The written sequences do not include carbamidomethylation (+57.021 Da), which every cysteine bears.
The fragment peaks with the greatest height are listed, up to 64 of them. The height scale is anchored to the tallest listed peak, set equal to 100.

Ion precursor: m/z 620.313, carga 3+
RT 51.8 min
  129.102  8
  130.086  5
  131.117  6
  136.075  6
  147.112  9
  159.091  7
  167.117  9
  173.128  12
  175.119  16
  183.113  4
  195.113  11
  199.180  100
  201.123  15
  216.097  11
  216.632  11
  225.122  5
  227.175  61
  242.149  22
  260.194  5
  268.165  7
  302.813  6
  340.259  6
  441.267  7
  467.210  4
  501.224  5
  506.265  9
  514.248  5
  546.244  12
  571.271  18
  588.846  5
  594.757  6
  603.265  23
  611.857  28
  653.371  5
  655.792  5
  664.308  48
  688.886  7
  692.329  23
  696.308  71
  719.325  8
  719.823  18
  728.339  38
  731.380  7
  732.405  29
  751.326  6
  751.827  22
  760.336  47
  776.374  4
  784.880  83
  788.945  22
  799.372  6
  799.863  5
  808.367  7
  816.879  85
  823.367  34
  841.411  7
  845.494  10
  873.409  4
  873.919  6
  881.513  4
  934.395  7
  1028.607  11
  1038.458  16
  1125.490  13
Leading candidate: LIIQWNGPESNRM[Oxidation]ER
Confidence: 0.99
Share of listed intensity explained: 62%
Bond coverage: 8 of 14
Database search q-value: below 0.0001
From protein: Villin-1 (Vil1, Q62468)
Residues whose order the peaks leave open: G7-E9, S10-E14
Peak labels: imm(W) 159.09 | y(1) 175.12 | a(2) 199.18 | b(2) 227.18 | internal IQ 242.15 | b(3) 340.26 | y(9)-CH4SO 2+ 514.25 | y(9) 2+ 546.24 | y(10)-CH4SO 2+ 571.27 | y(10)-NH3 2+ 594.76 | y(10) 2+ 603.27 | y(11)-CH4SO 2+ 664.31 | y(11) 2+ 696.31 | y(12)-CH4SO 2+ 728.34 | y(12)-H2O 2+ 751.33 | y(12)-NH3 2+ 751.83 | y(12) 2+ 760.34 | y(13)-CH4SO 2+ 784.88 | y(6) 808.37 | y(13) 2+ 816.88 | y(14) 2+ 873.41 | y(14) 2+ M+1 873.92

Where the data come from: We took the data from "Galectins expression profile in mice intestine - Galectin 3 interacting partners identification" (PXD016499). The specimen is from Mus musculus. Sample conditions: strain: C57BL/6; material: jejunum enterocytes. Protease for the digest: trypsin. Fragmentation | HCD.